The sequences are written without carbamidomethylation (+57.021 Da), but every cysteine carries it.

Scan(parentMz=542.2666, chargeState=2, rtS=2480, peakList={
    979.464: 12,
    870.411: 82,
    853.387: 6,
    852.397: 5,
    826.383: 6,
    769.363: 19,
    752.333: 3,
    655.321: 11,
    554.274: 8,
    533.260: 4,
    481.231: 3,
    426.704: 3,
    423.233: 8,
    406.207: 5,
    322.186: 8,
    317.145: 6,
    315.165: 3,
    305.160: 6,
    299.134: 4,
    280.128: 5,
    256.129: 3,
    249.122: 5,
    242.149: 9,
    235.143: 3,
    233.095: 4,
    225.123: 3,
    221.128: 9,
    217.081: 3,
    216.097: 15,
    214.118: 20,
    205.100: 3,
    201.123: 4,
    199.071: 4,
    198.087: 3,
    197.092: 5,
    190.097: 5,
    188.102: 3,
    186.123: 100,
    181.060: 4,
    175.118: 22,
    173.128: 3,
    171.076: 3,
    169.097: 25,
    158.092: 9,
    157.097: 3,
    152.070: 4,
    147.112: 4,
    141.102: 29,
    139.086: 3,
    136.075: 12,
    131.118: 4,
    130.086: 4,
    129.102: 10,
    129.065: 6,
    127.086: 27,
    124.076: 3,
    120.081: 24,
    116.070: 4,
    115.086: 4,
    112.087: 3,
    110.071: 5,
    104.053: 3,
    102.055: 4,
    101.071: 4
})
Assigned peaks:
ion	m/z
imm(M)	104.053
imm(R-NH3)	112.087
imm(F)	120.081
y1-NH3	158.092
int(VT-CO)	173.128
y1	175.118
a2	186.123
int(TN-CO)	188.102
b2-NH3	197.092
int(TN-H2O)	198.087
int(VT)	201.123
int(TM-CO)	205.100
b2	214.118
int(TN)	216.097
int(TF-CO)	221.128
int(TM)	233.095
int(TF)	249.122
int(TNT-H2O)	299.134
y2-NH3	305.160
b3	315.165
int(TNT)	317.145
y2	322.186
y3-NH3	406.207
y3	423.233
y7-H2O^2	426.704
prec-H2O^2	533.260
y4	554.274
y5	655.321
y6-NH3	752.333
y6	769.363
y7-H2O	852.397
y7-NH3	853.387
y7	870.411
Leading candidate: NVTNTMTFR (confidence 99%)
Elemental formula: C45H74N14O15S; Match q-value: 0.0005; Protein: Multifunctional fusion protein (Bma-alh-6, A0A0J9Y7J2)

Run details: Species: Brugia malayi. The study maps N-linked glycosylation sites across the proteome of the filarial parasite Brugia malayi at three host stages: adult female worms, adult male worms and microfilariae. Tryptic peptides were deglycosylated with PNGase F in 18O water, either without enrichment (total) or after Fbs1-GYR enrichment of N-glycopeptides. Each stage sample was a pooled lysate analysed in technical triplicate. Sample conditions: material: microfilariae; time: microfilariae; treatment: PNGase F deglycosylation in 18O water; extract: total tryptic peptides (no enrichment). Digestion protease: trypsin. The fragmentation method was HCD, and the measurements were made on Q Exactive.